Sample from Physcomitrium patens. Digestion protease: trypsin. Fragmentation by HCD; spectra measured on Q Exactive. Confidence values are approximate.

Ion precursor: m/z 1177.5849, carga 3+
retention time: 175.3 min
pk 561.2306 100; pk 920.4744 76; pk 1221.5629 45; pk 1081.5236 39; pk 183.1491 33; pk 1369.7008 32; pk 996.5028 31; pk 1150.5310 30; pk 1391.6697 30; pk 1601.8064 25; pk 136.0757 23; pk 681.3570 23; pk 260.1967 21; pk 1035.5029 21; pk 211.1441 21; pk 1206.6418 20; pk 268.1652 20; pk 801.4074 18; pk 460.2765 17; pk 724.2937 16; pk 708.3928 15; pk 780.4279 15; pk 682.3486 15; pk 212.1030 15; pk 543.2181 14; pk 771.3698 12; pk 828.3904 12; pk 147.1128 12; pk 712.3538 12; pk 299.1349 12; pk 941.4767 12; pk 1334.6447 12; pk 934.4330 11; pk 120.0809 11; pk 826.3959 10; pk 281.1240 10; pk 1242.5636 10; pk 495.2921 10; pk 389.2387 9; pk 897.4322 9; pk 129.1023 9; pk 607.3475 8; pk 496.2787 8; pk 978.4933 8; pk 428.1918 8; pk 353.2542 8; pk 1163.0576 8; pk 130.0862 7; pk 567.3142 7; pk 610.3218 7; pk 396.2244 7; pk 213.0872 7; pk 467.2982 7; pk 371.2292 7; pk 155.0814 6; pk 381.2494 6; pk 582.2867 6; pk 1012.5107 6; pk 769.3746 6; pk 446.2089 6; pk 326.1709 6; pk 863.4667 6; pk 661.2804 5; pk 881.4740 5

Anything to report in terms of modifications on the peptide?
No modification to report.

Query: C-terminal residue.
The residue is lysine (K).

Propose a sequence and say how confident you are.
  VAGGPLGEVTDPIYPGGSFDPLGLADDPDTFAELK | secure, 99%

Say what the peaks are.
147.11 (y1) | 260.20 (y2) | 389.24 (y3) | 460.28 (y4) | 607.35 (y5) | 708.39 (y6) | 920.47 (y8) | 1035.50 (y9) | 1150.53 (y10) | 1221.56 (y11) | 1334.64 (y12) | 1391.67 (y13) | 1601.81 (y15) | 801.41 (y15++) | 1081.52 (y21++) | 1163.06 (y22++) | 495.29 (b6) | 681.36 (b8) | 780.43 (b9) | 881.47 (b10) | 996.50 (b11) | 1206.64 (b13) | 1369.70 (b14) | 129.10 (y1-H2O) | 130.09 (y1-NH3) | 371.23 (y3-H2O) | 863.47 (b10-H2O) | 978.49 (b11-H2O) | 467.30 (a6) | 155.08 (internal GP) | 183.15 (internal PL-CO) | 211.14 (internal PL) | 212.10 (internal GGP) | 213.09 (internal DP) | 268.17 (internal GPL) | 299.13 (internal PGGS) | 326.17 (internal DPI) | 381.25 (internal PLGL) | 496.28 (internal PLGEV) | 561.23 (internal PGGSFD) | 567.31 (internal PLGLAD) | 661.28 (internal PDTFAE) | 120.08 (F immonium) | 136.08 (Y immonium)

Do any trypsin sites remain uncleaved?
There are none.